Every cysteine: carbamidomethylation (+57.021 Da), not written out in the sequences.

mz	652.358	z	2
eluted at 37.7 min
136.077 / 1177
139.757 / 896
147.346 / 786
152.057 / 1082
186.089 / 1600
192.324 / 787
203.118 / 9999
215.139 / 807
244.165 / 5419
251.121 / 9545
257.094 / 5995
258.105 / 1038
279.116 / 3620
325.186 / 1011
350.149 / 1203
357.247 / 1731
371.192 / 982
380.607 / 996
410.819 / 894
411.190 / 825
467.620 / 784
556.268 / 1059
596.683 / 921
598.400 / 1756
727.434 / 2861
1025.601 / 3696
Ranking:
#1 FMANIEAGILPK - 99%
Calculated mass: 1302.7006 Da
Backbone bonds with an ion: 6 of 11
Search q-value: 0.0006
Measured neutral mass: 1302.701 Da
Order not fixed by the main ion series: F1-M2, N4-I5, A7-I9, P11-K12
Ions assigned: a2 (251.12), y2 (244.17), y10 (1025.60), b2 (279.12), y7 (727.43), y6 (598.40), y3 (357.25), internal AN (186.09), b3 (350.15), internal IEAG (371.19)

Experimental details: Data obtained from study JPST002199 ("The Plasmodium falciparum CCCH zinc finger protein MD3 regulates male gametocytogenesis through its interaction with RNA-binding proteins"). Sample details: organism: Plasmodium falciparum. Digestion protease: trypsin. MS2 fragmentation method: HCD.